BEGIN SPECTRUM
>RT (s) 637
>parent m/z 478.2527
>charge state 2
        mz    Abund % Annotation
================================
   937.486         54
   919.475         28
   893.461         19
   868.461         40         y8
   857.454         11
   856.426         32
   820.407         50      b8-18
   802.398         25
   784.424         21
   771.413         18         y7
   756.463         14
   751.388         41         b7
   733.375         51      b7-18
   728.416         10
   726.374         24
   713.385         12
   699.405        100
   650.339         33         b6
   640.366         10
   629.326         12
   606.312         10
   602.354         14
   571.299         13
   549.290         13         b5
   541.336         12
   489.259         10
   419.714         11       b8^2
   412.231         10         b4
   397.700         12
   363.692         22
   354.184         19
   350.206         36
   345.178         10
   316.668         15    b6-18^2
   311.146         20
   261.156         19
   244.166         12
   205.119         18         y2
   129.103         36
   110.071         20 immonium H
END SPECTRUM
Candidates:
1) SPARHTTSV (99%)
Molecular formula: C39H66N14O14
Calculated mass: 954.4883 Da
Intensity explained: 34%
Cleavages seen: 7 of 8
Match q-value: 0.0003
Taxon: Homo sapiens
Neutral mass: 954.491 Da

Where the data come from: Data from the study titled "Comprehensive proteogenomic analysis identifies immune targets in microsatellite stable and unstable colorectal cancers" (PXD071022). Origin (species): Homo sapiens. Sample conditions: material: primary tumor tissue (colon); clinical group: colorectal adenocarcinoma; extract: HLA class I peptides (W6/32 immunoprecipitation). The peptides under study were measured in the absence of a protease digestion step. Measured on Orbitrap Ascend.